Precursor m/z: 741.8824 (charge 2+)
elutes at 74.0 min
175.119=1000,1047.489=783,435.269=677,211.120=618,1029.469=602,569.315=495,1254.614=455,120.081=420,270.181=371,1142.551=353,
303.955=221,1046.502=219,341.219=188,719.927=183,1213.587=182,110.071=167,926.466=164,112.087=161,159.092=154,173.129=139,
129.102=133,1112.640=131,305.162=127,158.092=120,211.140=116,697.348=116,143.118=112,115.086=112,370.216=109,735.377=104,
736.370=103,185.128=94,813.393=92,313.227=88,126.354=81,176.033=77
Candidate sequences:
1. GVIALCIEDGSIHR | 0.99
Modified residues: none
Calculated monoisotopic mass: 1481.7660 Da
Precursor error: -10.6 ppm
Bonds covered: 7 of 13
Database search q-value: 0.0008
From protein: Succinate dehydrogenase [ubiquinone] flavoprotein subunit, mitochondrial (SDHA, A0ABI7VTC6)
Position in protein: 245-258
Taxon: Felis catus
Observed mass: 1481.750 Da
Residues whose order the peaks leave open: G1-I3, E8-D9, G10-H13
Peaks accounted for:
110.07: H immonium
112.09: R-NH3 immonium
129.10: a2
158.09: y1-NH3
175.12: y1
185.13: IA internal
270.18: b3
341.22: b4
569.32: y5
813.39: y7
926.47: y8
1029.47: y9
1142.55: y10
1213.59: y11

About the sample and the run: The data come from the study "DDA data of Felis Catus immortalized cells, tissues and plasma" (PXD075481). Sample origin: Felis catus. The sample: material: brain tissue; health: healthy. The proteins underwent trypsin digestion. Fragment spectra were generated by HCD and measured on Q Exactive HF.